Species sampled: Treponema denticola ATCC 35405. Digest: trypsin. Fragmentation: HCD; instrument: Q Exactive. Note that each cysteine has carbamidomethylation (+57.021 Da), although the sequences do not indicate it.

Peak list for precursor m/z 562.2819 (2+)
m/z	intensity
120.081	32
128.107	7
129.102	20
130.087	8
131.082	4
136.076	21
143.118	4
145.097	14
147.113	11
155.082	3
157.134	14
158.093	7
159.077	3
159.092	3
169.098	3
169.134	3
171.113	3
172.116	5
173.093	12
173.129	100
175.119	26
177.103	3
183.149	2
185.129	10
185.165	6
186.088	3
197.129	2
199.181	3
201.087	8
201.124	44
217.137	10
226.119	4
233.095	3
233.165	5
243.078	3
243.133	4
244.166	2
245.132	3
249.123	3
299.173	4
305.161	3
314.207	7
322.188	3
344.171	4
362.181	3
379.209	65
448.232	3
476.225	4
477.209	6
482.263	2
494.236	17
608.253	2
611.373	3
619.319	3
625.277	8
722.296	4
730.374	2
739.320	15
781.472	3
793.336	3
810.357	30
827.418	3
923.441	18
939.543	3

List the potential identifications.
{"SIIANMN(deam)GFR": "99%"}

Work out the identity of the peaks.
* 120.081 = imm(F)
* 157.134 = internal IA-CO
* 158.093 = y1-NH3
* 173.129 = a2
* 175.119 = y1
* 185.129 = internal IA
* 186.088 = internal AN
* 201.124 = b2
* 299.173 = internal IAN
* 305.161 = y2-NH3
* 314.207 = b3
* 322.188 = y2
* 362.181 = y3-NH3
* 379.209 = y3
* 476.225 = y4-H2O
* 477.209 = y4-NH3
* 482.263 = b5-NH3
* 494.236 = y4
* 608.253 = y5-NH3
* 625.277 = y5
* 722.296 = y6-NH3
* 739.320 = y6
* 793.336 = y7-NH3
* 810.357 = y7
* 923.441 = y8

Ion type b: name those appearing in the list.
b2 and b3.

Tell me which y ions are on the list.
y1, y2, y3, y4, y5, y6, y7 and y8.